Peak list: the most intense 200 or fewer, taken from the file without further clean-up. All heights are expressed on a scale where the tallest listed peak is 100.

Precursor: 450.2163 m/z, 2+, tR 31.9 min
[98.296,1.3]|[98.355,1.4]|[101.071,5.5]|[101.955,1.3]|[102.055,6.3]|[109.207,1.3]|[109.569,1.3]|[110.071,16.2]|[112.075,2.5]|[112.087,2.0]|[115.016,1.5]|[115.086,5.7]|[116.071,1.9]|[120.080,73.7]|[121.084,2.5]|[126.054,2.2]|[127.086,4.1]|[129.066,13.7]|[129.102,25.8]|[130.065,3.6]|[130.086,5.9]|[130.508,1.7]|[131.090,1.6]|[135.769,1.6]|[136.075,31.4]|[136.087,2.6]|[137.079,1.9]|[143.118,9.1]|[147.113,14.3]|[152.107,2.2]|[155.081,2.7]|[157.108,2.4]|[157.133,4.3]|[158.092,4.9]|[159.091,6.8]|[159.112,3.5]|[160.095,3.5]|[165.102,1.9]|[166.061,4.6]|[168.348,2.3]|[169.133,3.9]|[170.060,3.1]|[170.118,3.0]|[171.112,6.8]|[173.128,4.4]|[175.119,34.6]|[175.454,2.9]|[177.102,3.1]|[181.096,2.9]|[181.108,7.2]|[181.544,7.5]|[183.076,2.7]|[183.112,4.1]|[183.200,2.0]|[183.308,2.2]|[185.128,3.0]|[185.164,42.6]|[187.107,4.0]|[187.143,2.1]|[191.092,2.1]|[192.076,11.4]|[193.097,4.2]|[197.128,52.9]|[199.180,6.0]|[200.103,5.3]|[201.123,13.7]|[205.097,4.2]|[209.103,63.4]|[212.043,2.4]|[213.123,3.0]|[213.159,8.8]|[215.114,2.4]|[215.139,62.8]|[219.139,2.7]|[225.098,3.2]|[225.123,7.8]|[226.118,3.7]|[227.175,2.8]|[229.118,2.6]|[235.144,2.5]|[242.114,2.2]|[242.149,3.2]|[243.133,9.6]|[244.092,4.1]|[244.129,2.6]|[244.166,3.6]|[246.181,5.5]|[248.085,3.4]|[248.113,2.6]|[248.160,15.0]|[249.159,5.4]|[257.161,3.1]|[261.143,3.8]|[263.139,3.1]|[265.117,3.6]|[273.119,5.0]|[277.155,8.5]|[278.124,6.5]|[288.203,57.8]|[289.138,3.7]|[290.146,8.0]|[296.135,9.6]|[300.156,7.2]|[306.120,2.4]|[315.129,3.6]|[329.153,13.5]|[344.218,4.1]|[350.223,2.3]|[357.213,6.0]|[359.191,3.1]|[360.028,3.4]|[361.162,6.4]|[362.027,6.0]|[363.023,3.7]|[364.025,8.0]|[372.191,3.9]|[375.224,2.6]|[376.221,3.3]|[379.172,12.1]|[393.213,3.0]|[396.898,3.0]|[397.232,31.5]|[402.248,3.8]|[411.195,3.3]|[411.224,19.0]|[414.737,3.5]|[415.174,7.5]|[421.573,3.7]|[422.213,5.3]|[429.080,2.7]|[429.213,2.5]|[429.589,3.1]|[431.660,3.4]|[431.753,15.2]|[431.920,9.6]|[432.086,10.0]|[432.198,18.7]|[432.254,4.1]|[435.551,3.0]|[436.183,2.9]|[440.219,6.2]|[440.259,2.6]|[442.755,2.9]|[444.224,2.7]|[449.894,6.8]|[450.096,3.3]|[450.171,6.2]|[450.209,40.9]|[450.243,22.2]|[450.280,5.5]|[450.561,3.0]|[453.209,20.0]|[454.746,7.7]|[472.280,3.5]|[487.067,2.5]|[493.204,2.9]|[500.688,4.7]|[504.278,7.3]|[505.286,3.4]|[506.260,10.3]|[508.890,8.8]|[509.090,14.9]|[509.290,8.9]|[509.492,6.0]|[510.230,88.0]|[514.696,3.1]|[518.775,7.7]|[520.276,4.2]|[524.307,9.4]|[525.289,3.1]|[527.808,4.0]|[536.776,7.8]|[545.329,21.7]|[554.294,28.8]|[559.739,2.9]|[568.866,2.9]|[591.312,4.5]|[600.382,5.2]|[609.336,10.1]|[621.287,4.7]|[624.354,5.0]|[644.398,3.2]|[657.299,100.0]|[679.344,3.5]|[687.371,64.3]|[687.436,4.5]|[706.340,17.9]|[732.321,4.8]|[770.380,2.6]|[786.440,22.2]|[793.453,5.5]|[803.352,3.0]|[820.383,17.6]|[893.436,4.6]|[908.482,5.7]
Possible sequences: {"EIFGYDR": "99%"}
PTMs: none
Molecular formula: C41H58N10O13
Theoretical neutral mass: 898.4185 Da
Precursor mass error: -0.5 ppm
Intensity explained: 27%
Bond coverage: 6 of 6
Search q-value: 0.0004
Species: Homo sapiens
Observed mass: 898.418 Da
Order taken from the database: none
Matched peaks: 657.299 (y5) | 510.230 (y4) | 120.080 (Imm-F) | 215.139 (a2) | 175.119 (y1) | 136.075 (Imm-Y) | 453.209 (y3) | 329.153 (y5++) | 243.133 (b2) | 290.146 (y2) | 225.123 (b2-H2O) | 102.055 (a1) | 273.119 (y2-NH3) | 158.092 (y1-NH3) | 372.191 (b3-H2O) | 436.183 (y3-NH3) | 493.204 (y4-NH3) | 770.380 (y6) | 429.213 (b4-H2O) | 121.084 (Imm-F 13C) | 157.108 (y1-H2O) | 112.087 (Imm-R-NH3) | 137.079 (Imm-Y 13C)
Probably co-isolated: IVYLYTK, charge 2, m/z 450.26; its peaks: 147.113 (y1) | 213.159 (b2) | 248.160 (y2) | 376.221 (b3) | 411.224 (y3) | 524.307 (y4) | 687.371 (y5) | 786.440 (y6)

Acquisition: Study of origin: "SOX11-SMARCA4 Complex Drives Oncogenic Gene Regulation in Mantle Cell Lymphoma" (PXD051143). Sample source (organism): Homo sapiens. Sample details: strain: JVM2; material: nuclear protein extract; genotype: BioID2-SOX11 fusion; treatment: doxycycline 0.1 ug/mL and biotin 50 uM; time: 24 h; extract: streptavidin pull-down of biotinylated proteins. Cleaved with trypsin. Precursors were fragmented using HCD; instrument: Orbitrap Fusion Lumos.